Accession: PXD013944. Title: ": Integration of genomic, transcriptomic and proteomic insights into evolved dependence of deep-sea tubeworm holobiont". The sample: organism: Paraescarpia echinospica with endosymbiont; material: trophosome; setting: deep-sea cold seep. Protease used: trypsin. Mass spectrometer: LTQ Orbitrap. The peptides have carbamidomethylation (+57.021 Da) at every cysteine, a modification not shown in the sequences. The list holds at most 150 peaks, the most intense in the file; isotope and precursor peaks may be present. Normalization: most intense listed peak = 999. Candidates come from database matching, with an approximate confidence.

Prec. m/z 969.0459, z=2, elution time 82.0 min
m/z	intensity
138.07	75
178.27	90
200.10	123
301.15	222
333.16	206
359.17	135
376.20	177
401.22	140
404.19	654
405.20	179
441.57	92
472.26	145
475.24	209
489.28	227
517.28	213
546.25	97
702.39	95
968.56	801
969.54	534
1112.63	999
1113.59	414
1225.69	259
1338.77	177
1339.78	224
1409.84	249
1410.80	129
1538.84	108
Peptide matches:
1. VSNVQAIIPALELANTQR	0.90
Mods: none
Theoretical neutral mass: 1936.0742 Da
Error: +1.6 ppm
Share of listed intensity explained: 14%
Backbone bonds with an ion: 4 of 17
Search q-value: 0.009
Measured neutral mass: 1936.077 Da
Ions assigned:
y11 1225.69
y12 13C 1339.78
b3 301.15
y12 1338.77
y6 702.39